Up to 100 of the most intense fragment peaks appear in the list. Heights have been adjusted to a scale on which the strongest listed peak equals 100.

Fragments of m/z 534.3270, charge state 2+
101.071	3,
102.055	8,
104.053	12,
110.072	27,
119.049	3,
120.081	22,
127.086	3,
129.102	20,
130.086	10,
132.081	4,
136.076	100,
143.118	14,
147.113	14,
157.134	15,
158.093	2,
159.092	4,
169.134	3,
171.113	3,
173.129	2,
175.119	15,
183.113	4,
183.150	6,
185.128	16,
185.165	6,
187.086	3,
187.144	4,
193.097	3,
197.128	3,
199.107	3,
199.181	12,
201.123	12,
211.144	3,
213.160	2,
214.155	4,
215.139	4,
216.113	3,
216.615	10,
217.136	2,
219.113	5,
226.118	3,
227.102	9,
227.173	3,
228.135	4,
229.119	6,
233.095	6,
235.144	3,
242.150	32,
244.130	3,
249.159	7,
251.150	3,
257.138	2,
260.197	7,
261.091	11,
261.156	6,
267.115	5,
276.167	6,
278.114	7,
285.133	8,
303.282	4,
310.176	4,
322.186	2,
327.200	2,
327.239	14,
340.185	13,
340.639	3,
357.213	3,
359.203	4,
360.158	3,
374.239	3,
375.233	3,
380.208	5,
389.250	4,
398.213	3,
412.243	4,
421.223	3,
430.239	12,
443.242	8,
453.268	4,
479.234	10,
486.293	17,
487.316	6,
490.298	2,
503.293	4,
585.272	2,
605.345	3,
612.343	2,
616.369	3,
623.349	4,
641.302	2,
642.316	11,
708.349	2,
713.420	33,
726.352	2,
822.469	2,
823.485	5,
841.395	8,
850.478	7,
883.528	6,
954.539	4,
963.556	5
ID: LAGIPELLNK
Posterior probability: 99%
PTMs: none
Molecular formula: C49H86N12O14
Monoisotopic mass: 1066.6386 Da
Mass error: +0.8 ppm
Matched intensity: 25%
Backbone bonds with an ion: 7 of 9
Source protein: Ankyrin repeat domain-containing protein 13D (ANKRD13D, Q6ZTN6)
Position in protein: 105-114
Species: Homo sapiens
Neutral mass: 1066.639 Da
Order not shown by the fragments: L1-A2, E6-L7
Peak annotations: imm(E) = 102.055; y1-H2O = 129.102; y1-NH3 = 130.086; y1 = 147.113; a2 = 157.134; b2 = 185.128; a3 = 214.155; b3 = 242.150; y2-NH3 = 244.130; y2 = 261.156; int IPE = 340.185; y6^2+ = 357.213; y3 = 374.239; int IPEL = 453.268; y5 = 616.369; y6 = 713.420; y8 = 883.528

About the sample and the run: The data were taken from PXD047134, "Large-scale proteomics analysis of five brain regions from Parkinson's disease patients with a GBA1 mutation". The origin of the sample is Homo sapiens. Conditions of this sample: material: brain tissue; clinical group: idiopathic Parkinson's disease. Protein cleavage by trypsin. Data were collected with HCD fragmentation on Q Exactive HF.